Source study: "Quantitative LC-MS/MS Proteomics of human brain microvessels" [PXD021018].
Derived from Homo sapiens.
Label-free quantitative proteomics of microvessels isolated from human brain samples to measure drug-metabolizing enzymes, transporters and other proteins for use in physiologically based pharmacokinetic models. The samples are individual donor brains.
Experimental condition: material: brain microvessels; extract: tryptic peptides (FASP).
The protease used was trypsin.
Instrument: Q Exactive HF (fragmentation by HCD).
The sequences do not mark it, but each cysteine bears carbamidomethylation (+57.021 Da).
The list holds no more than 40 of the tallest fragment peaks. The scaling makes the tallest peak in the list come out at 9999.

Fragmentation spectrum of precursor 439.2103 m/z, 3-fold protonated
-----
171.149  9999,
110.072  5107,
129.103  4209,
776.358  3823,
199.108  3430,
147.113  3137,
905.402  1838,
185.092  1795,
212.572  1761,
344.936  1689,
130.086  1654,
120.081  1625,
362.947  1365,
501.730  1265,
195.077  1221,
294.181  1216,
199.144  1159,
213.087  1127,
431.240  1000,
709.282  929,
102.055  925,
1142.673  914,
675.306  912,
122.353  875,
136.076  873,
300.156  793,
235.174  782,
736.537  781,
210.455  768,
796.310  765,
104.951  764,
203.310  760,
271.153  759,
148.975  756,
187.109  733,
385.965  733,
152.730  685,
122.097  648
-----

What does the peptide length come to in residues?
11 residues.

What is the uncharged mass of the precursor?
The calculation (m/z − 1.00728) × 3 returns 1314.609 Da.

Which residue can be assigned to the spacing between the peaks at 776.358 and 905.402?
With a residue mass of 129.043, glutamate (E) matches the gap of 129.044.

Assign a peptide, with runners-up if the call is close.
1) VVDPETDEHFK - 0.99

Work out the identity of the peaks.
| m/z | ion |
|---|---|
| 147.113 | y1 |
| 294.181 | y2 |
| 431.240 | y3 |
| 675.306 | y5 |
| 776.358 | y6 |
| 905.402 | y7 |
| 501.730 | y8 2+ |
| 199.144 | b2 |
| 129.103 | y1-H2O |
| 130.086 | y1-NH3 |
| 171.149 | a2 |
| 185.092 | int. DP-CO |
| 213.087 | int. DP |
| 709.282 | int. PETDEH |
| 102.055 | Imm-E |
| 110.072 | Imm-H |
| 120.081 | Imm-F |

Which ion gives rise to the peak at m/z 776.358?
The ion observed at m/z 776.358 is y6. It represents the last 6 residues (TDEHFK), charge 1+.

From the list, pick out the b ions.
b2.

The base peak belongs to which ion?
m/z 171.149 is labelled a2, which refers to the first 2 residues (VV), charge 1+, minus CO.

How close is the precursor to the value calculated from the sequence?
Compared with the calculated m/z (439.2103), the error amounts to -0.1 ppm.